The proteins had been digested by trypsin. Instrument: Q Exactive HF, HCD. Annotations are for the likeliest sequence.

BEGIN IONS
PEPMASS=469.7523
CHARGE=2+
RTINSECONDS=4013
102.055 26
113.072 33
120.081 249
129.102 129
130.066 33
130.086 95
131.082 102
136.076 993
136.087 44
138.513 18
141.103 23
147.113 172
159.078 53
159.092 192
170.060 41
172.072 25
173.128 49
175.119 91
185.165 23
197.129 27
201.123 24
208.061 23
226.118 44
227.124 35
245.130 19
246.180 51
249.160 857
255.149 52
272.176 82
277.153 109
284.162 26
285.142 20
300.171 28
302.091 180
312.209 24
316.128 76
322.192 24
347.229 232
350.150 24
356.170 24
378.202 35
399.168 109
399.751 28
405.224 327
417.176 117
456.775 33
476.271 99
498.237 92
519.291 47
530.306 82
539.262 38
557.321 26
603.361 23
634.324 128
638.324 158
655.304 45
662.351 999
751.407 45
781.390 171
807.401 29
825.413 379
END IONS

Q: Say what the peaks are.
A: E immonium = 102.055 | y1-H2O = 129.102 | y1-NH3 = 130.086 | Y immonium = 136.076 | y1 = 147.113 | W immonium = 159.092 | internal TV-CO = 173.128 | internal TV = 201.123 | y2 = 246.180 | a2 = 249.160 | b2 = 277.153 | internal WE = 316.128 | y3 = 347.229 | internal YW = 350.150 | internal WET-H2O = 399.168 | internal WET = 417.176 | y4 = 476.271 | y5 = 662.351 | y6-H2O = 807.401 | y6 = 825.413

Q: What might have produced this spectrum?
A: LYWETVK
Chance of being right: 0.99
Also possible: n/a

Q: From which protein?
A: Fumarate hydratase class II (fumC, A0A3S6QLR6, Liquorilactobacillus hordei), residues 172 to 178.

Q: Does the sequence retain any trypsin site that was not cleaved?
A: No, none.